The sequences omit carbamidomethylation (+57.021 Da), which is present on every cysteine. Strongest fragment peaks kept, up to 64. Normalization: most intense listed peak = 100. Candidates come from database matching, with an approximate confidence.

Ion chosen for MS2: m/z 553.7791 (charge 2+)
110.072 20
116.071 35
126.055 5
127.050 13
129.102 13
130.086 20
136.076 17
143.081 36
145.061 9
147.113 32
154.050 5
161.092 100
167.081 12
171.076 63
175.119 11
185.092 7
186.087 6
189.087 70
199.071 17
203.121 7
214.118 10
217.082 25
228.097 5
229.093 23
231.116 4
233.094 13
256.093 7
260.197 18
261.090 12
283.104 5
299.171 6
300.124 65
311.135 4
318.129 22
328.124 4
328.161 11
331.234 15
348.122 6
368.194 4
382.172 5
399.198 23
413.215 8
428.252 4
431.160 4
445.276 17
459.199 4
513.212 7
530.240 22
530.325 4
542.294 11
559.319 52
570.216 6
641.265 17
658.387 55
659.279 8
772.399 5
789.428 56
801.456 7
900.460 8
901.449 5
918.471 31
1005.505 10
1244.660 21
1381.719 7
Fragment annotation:
- 147.113: y1
- 260.197: y2
- 331.234: y3
- 445.276: y4
- 559.319: y5
- 658.387: y6
- 789.428: y7
- 918.471: y8
- 1005.505: y9
- 189.087: b2
- 318.129: b3
- 129.102: y1-H2O
- 130.086: y1-NH3
- 428.252: y4-NH3
- 542.294: y5-NH3
- 772.399: y7-NH3
- 900.460: y8-H2O
- 901.449: y8-NH3
- 171.076: b2-H2O
- 431.160: b4-H2O
- 161.092: a2
- 186.087: int NA
- 199.071: int SE-H2O
- 203.121: int MV-CO
- 214.118: int VN
- 217.082: int SE
- 229.093: int NN
- 231.116: int MV
- 233.094: int EM-CO
- 261.090: int EM
- 299.171: int NAI
- 328.161: int VNN
- 348.122: int SEM
- 399.198: int VNNA
- 413.215: int NNAI
- 459.199: int MVNN
Sequences that fit:
#1 TSEMVNNAIK, 0.99
Modified residues: none
Molecular formula: C45H79N13O17S
Monoisotopic mass: 1105.5438 Da
Error: -0.1 ppm
Intensity explained: 68%
Cleavages seen: 9 of 9
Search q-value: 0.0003
Protein's organism: Spodoptera frugiperda
Neutral mass: 1105.544 Da

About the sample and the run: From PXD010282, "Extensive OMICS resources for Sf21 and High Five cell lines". Species listed for the study: Spodoptera frugiperda and Trichoplusia ni. Sample details: strain: Sf21; material: cells; extract: tryptic peptides, high pH reversed-phase prefractionated; method: MaxQuant Andromeda peak list, HCD FTMS. Digestion protease: trypsin. The software merged each recognised isotope cluster into one peak at charge 1.